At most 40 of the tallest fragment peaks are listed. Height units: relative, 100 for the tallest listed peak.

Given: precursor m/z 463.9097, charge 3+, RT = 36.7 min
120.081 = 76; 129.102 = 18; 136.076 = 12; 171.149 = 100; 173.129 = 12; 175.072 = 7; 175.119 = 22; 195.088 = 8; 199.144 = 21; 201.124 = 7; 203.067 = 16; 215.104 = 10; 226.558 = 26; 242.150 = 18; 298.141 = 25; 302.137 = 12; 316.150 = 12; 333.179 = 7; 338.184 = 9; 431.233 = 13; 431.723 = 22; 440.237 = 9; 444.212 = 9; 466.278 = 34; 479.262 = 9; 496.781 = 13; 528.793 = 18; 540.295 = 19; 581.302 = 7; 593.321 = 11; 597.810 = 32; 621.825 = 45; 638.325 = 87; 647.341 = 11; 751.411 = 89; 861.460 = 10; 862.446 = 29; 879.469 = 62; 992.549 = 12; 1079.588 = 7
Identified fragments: imm F at 120.081 | y_11++ at 621.825 | y_1 at 175.119 | y_9++ at 528.793 | y_10++ at 593.321
Candidates, best first:
1. FGEGLEEVPTRR (strong, 90%)
Modified residues: none; Chemical formula: C60H96N18O20; Calculated mass: 1388.7048 Da; Observed mass: 1388.707 Da; Residues the ladder does not order: G4-R11

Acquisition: Sample origin: Fomitopsis pinicola. Enzymatic digestion was performed using trypsin. Source instrument: Orbitrap Exploris 480.